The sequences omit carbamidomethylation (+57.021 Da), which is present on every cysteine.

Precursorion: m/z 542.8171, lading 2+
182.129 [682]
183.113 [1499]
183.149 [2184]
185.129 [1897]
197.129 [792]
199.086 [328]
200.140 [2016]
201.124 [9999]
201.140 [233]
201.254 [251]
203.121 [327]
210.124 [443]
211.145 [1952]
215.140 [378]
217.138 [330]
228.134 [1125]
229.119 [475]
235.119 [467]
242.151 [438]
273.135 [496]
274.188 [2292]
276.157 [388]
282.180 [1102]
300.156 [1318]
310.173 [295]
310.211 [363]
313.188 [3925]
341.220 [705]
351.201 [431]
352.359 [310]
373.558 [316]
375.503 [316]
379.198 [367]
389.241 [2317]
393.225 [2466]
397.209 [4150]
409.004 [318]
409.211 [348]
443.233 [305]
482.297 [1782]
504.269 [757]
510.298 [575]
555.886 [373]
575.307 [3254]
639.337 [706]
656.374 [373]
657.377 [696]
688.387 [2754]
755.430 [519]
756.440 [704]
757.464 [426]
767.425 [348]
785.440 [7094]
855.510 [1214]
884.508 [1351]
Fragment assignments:
mz,ion
201.124,b2
785.440,y7
397.209,internal-PLAD
575.307,y5
688.387,y6
393.225,y7^2+
389.241,y3
183.149,internal-PL-CO
211.145,internal-PL
185.129,internal-LA
183.113,b2-H2O
884.508,y8
300.156,internal-LAD
282.180,b3-H2O
197.129,internal-VP
504.269,y4
639.337,internal-PLADLE
229.119,internal-DL
276.157,y2
310.211,internal-VPL
767.425,y7-H2O
Peptide: TVVPLADLEK
Est. probability: 98%
Calculated mass: 1083.6176 Da
Intensity explained: 66%
Bonds covered: 7 of 9
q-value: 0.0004
Neutral mass: 1083.620 Da
Specificity: one end was not made by the enzyme
Stretches of unproven order: T1-V2, E9-K10

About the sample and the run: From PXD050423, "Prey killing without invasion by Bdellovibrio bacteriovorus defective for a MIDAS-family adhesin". Sample conditions: organism: Escherichia coli prey with Bdellovibrio bacteriovorus predator; strain: B. bacteriovorus HD100 Δbd0875 on E. coli S17-1; material: empty bdelloplasts enriched by Percoll gradient; genotype: predator deletion of bd0875 (MIDAS adhesin). Digestion enzyme: trypsin. The fragmentation method was HCD, and the measurements were made on Q Exactive.